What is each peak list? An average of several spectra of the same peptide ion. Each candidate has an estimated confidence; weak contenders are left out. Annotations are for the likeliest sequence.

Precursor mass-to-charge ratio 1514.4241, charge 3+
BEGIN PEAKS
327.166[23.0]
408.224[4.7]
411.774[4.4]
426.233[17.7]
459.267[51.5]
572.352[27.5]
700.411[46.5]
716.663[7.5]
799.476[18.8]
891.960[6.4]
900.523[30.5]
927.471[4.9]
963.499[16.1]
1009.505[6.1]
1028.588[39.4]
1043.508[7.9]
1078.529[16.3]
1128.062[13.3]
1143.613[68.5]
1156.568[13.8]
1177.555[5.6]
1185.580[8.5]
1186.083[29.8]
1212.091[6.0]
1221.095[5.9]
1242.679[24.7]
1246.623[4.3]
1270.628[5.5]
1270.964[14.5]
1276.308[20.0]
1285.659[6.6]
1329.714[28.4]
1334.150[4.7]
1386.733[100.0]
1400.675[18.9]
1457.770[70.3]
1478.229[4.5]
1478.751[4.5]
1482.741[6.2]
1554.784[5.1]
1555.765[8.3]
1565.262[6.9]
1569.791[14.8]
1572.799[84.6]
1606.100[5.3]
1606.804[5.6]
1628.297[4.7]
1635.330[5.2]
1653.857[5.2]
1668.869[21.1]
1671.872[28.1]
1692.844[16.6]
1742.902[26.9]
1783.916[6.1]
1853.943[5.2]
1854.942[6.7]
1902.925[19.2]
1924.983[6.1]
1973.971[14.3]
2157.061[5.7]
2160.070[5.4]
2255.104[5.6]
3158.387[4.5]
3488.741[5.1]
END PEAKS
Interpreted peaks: y4 = 459.27, y5 = 572.35, y6 = 700.41, y7 = 799.48, y8 = 900.52, y9 = 1028.59, y10 = 1143.61, y11 = 1242.68, y12 = 1329.71, y13 = 1386.73, y14 = 1457.77, y15 = 1572.80, y16 = 1671.87, y17 = 1742.90, y18 = 1902.93, y19 = 1973.97, y28 2+ = 1478.23, y32 2+ = 1635.33, y33 2+ = 1692.84, y15-H2O = 1554.78, y15-NH3 = 1555.77, y16-H2O = 1653.86, y28 2+ M+1 = 1478.75
Candidate sequences:
#1 TAALAETTPTTVN(deam)GGTVHFKGEVVNAAC(cam)AVDAGSVDQTVQLGQVR [90%]
Mods: deamidation on N13 and carbamidomethylation on C28
Molecular formula: C192H314N56O69S
Calculated mass: 4540.2504 Da
Matched intensity: 65%
Bond coverage: 19 of 44

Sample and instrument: Sample source (organism): Escherichia coli. These are HCD spectra.